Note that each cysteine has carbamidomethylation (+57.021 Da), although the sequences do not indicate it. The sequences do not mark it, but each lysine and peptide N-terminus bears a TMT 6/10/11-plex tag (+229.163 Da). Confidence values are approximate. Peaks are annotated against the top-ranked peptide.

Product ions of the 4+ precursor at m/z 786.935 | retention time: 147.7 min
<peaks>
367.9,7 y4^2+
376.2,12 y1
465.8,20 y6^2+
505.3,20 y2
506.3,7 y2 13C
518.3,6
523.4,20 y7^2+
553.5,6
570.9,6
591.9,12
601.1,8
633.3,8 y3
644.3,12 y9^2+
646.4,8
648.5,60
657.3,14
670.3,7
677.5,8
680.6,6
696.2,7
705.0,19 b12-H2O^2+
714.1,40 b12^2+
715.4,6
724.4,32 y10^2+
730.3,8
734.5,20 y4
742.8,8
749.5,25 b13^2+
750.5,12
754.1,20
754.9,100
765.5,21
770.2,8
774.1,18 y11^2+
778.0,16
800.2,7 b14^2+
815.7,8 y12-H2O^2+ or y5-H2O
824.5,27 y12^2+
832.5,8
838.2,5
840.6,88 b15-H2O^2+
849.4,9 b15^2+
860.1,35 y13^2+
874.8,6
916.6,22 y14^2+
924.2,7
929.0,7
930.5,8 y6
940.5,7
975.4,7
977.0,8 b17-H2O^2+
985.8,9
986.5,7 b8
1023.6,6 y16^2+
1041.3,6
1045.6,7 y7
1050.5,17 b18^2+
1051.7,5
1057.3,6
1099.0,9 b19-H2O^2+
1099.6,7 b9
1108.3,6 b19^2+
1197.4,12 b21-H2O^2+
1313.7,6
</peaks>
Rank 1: TLGANAQTLTLLATVCLEDPVTQEK
Estimated confidence: 99%
Competing matches: none close
Modifications: only the fixed ones
Elemental formula: C131[13C]8H236N32[15N]2O45S
Matched intensity: 56%
Protein match: Anaphase-promoting complex subunit 7 (ANAPC7, Q9UJX3)
Location: 402-426
Protein's organism: Homo sapiens
Order taken from the database: T1-T8, T10-L11, L17-E18, P20-V21

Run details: Species sampled: Homo sapiens. Proteins were subjected to digestion with trypsin. Fragmentation was carried out by CID, with Orbitrap Fusion Lumos as the instrument. Expect fragment mass errors of up to 0.5 m/z.